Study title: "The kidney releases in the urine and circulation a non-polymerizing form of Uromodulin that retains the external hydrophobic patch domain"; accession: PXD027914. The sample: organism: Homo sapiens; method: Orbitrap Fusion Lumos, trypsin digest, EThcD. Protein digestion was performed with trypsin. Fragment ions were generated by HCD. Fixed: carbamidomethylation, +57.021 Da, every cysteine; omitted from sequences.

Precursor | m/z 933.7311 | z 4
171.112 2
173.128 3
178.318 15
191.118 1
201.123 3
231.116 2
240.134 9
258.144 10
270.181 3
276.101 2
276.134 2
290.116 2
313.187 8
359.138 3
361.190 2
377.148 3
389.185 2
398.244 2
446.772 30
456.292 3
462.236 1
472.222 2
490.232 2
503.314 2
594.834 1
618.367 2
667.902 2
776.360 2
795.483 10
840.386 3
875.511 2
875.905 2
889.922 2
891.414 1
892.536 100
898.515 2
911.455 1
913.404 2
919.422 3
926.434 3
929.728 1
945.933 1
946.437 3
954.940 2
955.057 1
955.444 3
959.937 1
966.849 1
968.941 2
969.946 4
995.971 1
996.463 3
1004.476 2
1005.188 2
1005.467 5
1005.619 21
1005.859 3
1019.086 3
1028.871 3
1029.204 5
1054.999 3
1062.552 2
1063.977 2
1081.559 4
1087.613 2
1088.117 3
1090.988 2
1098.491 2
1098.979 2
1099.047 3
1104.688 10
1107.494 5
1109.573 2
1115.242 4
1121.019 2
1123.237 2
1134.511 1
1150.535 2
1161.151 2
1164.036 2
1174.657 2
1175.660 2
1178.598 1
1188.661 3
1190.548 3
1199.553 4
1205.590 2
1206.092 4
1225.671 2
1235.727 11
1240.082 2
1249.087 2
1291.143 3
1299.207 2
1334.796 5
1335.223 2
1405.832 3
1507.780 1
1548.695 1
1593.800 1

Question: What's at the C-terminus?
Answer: The residue is arginine (R).

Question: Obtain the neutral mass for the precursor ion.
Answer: With 1.00728 as the proton mass, (m/z − 1.00728) × 4 = 3730.895 Da.

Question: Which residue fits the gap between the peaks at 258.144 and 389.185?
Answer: The step is 131.041; methionine (M) has residue mass 131.040 and matches it.

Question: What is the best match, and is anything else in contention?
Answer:
- LSGMTGTADTEAFEFHQIYNLAVMVIPPNKPLAR (confidence 98%)

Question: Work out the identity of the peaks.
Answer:
892.536 → y8
446.772 → y8(2+)
1005.619 → y9
1235.727 → y11
1104.688 → y10
795.483 → y7
258.144 → b3
240.134 → b3-H2O
1029.204 → y27(3+) iso1
1107.494 → b20(2+)
1334.796 → y12
1115.242 → y30(3+)
1081.559 → y29(3+)
1199.553 → b22(2+)
173.128 → a2
1405.832 → y13
201.123 → b2
1019.086 → y18(2+)
1088.117 → y19(2+) iso1
1028.871 → y27(3+)
1190.548 → b22-H2O(2+)
377.148 → internal-SGMT
456.292 → y4
361.190 → a4
1225.671 → y21(2+)
875.511 → y8-NH3
472.222 → b5-H2O
490.232 → b5
171.112 → internal-AV
1240.082 → b23-H2O(2+)
389.185 → b4
1098.491 → b20-H2O(2+)
1062.552 → y28(3+)
968.941 → b18(2+)
1161.151 → y20(2+)
231.116 → internal-VM
398.244 → y7(2+)
667.902 → y12(2+)
618.367 → y11(2+)
290.116 → internal-GMT
1299.207 → y22(2+)
503.314 → y9(2+)
1087.613 → y19(2+)
898.515 → y16(2+)
1164.036 → b21(2+)
276.101 → internal-SGM
1098.979 → b20-NH3(2+)
1005.188 → y26(3+)
1249.087 → b23(2+)
955.057 → y17(2+)
462.236 → a5
959.937 → b18-H2O(2+)
966.849 → y25(3+)